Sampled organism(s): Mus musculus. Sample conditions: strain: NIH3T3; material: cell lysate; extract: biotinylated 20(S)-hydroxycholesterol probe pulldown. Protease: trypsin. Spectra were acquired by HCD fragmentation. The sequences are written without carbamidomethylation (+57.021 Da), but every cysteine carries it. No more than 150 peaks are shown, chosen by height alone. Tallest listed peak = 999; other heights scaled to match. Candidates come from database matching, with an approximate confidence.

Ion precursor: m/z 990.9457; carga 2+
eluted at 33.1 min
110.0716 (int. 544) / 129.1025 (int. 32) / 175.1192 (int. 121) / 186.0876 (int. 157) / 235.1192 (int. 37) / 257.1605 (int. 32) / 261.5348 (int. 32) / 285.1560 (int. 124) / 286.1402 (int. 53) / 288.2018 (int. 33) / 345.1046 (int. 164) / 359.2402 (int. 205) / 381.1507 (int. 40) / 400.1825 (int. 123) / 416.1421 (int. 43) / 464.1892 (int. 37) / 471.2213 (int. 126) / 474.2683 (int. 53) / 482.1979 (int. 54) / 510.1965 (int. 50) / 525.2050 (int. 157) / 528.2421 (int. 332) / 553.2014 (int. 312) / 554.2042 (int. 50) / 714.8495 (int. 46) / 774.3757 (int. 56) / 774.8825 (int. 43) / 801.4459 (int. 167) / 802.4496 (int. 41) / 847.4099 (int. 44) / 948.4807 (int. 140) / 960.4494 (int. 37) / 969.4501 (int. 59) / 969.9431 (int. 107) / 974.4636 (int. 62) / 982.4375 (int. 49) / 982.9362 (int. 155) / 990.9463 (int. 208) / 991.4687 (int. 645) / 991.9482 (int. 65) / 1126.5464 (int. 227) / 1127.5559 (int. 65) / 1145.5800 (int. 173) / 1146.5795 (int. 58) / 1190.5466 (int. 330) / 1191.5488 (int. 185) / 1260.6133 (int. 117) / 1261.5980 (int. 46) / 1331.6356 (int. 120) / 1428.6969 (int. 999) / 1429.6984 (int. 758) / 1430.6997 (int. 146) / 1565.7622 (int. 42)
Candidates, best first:
* [Carbamyl]-EDGAHPADTQDVVEDALR (prob. 90%)
Molecular formula: C80H125N25O34
Calculated mass: 1979.8821 Da
Error: -2.6 ppm
Cleavages seen: 12 of 17
Precursor neutral mass: 1979.877 Da
Residues the ladder does not order: E1-D2, T9-D11, V12-E14
What each peak is: 1428.6969 y_13, 1429.6984 y_13 M+1, 110.0716 Imm-H, 553.2014 b_5, 990.9463 parent^2+, 359.2402 y_3, 1145.5800 y_10, 801.4459 y_7, 345.1046 b_3, 525.2050 a_5, 1430.6997 y_13 M+2, 175.1192 y_1, 1331.6356 y_12, 1260.6133 y_11, 1146.5795 y_10 M+1, 774.3757 y_14-18^2+, 474.2683 y_4, 554.2042 b_5 M+1, 982.4375 parent-17^2+, 714.8495 y_13^2+, 847.4099 y_16^2+, 416.1421 b_4, 774.8825 y_14-18^2+ M+1, 1565.7622 y_14, 802.4496 y_7 M+1, 381.1507 internal-DGAH, 235.1192 internal-HP, 288.2018 y_2